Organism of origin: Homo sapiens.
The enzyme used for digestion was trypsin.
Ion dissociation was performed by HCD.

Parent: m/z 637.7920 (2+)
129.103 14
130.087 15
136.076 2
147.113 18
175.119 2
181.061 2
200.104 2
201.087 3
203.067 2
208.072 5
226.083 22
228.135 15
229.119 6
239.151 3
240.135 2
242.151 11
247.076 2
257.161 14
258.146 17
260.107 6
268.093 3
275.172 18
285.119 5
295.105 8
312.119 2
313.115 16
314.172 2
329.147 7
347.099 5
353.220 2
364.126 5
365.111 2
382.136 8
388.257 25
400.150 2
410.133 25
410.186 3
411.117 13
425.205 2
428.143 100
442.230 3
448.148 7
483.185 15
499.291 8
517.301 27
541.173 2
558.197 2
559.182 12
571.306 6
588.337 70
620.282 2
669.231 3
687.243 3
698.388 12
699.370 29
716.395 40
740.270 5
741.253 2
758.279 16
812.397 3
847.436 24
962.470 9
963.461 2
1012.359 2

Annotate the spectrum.
129.103 y1-H2O, 130.087 y1-NH3, 147.113 y1, 200.104 int. QA, 201.087 int. AE, 203.067 int. SD, 208.072 b2-H2O, 226.083 b2, 242.151 int. LQ, 247.076 int. DM, 257.161 y2-H2O, 258.146 y2-NH3, 260.107 int. MQ, 275.172 y2, 285.119 a3, 295.105 b3-H2O, 313.115 b3, 314.172 int. AEL, 329.147 int. QAE, 388.257 y3, 400.150 a4, 410.133 b4-H2O, 411.117 b4-NH3, 428.143 b4, 442.230 int. QAEL, 448.148 int. NSDM, 499.291 y4-H2O, 517.301 y4, 541.173 b5-H2O, 559.182 b5, 571.306 y5-NH3, 588.337 y5, 669.231 b6-H2O, 687.243 b6, 698.388 y6-H2O, 699.370 y6-NH3, 716.395 y6, 740.270 b7-H2O, 741.253 b7-NH3, 758.279 b7, 847.436 y7, 962.470 y8

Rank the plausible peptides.
[Gln->pyro-Glu]-QNSDMQAELQK (very strong)

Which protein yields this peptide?
Calcium-binding and coiled-coil domain-containing protein 2 (CALCOCO2, Q13137), residues 169 to 179.